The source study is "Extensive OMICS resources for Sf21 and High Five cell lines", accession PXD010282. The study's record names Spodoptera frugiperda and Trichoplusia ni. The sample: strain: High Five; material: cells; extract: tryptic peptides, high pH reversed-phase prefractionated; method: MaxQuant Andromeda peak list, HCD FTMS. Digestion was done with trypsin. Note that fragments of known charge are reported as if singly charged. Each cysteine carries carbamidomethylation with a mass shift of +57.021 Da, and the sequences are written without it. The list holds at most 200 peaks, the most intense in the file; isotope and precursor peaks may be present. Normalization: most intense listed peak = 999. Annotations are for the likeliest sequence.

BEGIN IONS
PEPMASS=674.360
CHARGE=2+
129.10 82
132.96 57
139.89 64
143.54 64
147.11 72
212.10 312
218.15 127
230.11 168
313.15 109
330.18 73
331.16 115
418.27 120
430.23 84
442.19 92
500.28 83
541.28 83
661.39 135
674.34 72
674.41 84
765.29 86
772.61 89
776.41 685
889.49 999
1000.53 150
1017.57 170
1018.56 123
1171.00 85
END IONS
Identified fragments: 147.11 = y1+ +K; 218.15 = y2+ +A; 418.27 = y4+ +TV; 661.39 = y7+ +TAA; 776.41 = y8+ +D; 889.49 = y9+ +L; 1017.57 = y10+ +Q; 230.11 = b3+ +ASA; 331.16 = b4+ +T; 129.10 = y1-H2O+; 1000.53 = y10-NH3+; 500.28 = y10-H2O++; 212.10 = b3-H2O+; 313.15 = b4-H2O+; 442.19 = b5-NH3+
First choice: ASATQLDTAATVAK - 99%
Mods: none
Formula: C56H98N16O22
Theoretical neutral mass: 1346.7042 Da
Share of listed intensity explained: 78%
Bond coverage: 8 of 13
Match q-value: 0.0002
Protein: Ribosome biogenesis regulatory protein (LOC113492118, A0A7E5VAD0)
Residues: 210-223
Protein's organism: Trichoplusia ni
Precursor neutral mass: 1346.705 Da